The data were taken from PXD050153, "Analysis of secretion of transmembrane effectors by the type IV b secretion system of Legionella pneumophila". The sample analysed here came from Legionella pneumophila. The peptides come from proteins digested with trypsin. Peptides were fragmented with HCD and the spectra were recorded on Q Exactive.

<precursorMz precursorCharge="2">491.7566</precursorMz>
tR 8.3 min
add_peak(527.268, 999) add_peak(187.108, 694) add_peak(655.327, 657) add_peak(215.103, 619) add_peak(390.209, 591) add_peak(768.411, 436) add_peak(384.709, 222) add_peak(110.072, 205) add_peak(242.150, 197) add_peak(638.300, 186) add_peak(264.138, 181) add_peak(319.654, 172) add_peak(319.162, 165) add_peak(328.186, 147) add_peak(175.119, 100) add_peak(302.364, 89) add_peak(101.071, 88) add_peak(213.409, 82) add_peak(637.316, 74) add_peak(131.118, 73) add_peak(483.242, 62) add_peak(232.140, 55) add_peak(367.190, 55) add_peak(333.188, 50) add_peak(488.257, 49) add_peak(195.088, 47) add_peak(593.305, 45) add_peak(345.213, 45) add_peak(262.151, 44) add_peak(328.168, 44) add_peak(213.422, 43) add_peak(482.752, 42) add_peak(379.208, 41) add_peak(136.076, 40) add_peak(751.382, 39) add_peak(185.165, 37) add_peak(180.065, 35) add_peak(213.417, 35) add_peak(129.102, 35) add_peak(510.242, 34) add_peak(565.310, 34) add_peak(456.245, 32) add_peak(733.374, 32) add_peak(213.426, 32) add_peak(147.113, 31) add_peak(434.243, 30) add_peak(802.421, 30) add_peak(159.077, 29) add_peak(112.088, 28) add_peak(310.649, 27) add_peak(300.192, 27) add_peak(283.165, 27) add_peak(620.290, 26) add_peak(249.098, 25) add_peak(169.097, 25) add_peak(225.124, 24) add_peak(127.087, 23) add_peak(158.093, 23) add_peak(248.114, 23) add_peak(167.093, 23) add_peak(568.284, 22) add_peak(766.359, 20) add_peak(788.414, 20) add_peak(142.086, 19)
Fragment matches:
- y5, 527.268
- a2, 187.108
- y6, 655.327
- b2, 215.103
- y4, 390.209
- y7, 768.411
- y7^2, 384.709
- immonium H, 110.072
- IQ internal, 242.150
- y6-NH3, 638.300
- y5^2, 264.138
- y6-NH3^2, 319.654
- y6-H2O^2, 319.162
- b3, 328.186
- y1, 175.119
- immonium Q, 101.071
- y6-H2O, 637.316
- p-NH3^2, 483.242
- y2, 232.140
- y3, 333.188
- HG internal, 195.088
- b5, 593.305
- y6^2, 328.168
- p-H2O^2, 482.752
- IQH internal, 379.208
- y5-NH3, 510.242
- a5, 565.310
- b4, 456.245
- y8^2, 434.243
- GT internal, 159.077
- immonium R-NH3, 112.088
- a3, 300.192
- y1-NH3, 158.093
- HG-CO internal, 167.093
Call: DVIQHGTGR (secure)
PTMs: none; Monoisotopic mass: 981.4992 Da; Matched intensity: 85%; Backbone bonds with an ion: 8 of 8; Neutral mass: 981.499 Da